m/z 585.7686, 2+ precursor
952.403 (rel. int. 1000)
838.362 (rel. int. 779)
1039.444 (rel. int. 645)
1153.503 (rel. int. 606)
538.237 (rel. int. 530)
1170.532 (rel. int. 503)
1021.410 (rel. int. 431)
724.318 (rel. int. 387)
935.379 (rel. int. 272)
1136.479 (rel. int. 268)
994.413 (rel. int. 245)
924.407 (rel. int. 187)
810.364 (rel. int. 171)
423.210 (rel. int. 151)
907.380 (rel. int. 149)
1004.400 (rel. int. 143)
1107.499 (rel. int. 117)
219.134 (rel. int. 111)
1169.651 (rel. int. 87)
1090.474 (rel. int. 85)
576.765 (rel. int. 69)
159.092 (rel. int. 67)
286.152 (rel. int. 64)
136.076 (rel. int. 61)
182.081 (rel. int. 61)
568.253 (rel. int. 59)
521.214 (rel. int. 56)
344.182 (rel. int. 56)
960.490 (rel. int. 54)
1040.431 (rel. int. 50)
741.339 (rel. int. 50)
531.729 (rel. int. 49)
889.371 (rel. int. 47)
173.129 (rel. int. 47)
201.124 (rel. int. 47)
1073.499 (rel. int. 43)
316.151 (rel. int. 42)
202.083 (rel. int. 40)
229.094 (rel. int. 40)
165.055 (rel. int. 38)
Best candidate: REHDWNNSI - confident
Monoisotopic mass: 1169.5214 Da
Mass error: +1.1 ppm
Cleavages seen: 7 of 8
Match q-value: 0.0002
Protein: Zinc finger CCCH domain-containing protein 7A (ZC3H7A, Q8IWR0)
Position in protein: 55-63
Species: Homo sapiens
Measured neutral mass: 1169.523 Da
What each peak is: {"immonium W": 159.09, "y2-H2O": 201.12, "int NS": 202.08, "y2": 219.13, "int NN": 229.09, "b2": 286.15, "y3-NH3": 316.15, "b3": 423.21, "b4-NH3": 521.21, "b4": 538.24, "prec-H2O 2+": 576.77, "b5": 724.32, "a6": 810.36, "b6": 838.36, "a7": 924.41, "b7-NH3": 935.38, "b7": 952.40, "b8": 1039.44, "prec": 1170.53}

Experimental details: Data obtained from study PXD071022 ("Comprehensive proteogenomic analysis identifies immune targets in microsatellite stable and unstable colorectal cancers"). The material is from Homo sapiens. The sample: material: primary tumor tissue (large intestine); clinical group: mucinous adenocarcinoma; extract: HLA class I peptides (W6/32 immunoprecipitation). Protease digestion: not performed. Spectrometer: Orbitrap Ascend.